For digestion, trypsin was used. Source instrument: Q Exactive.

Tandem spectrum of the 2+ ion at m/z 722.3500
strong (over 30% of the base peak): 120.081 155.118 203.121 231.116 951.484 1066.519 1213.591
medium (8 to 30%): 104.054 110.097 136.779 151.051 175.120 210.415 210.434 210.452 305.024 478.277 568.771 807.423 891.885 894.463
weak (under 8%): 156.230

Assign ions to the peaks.
mz,ion
104.054,imm M
120.081,imm F
175.120,y1
203.121,a2
231.116,b2
478.277,y4
807.423,y7
894.463,y8
951.484,y9
1066.519,y10
1213.591,y11

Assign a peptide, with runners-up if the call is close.
VMFDGSSIEGFVR (prob. 0.99)

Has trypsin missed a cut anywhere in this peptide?
No missed sites.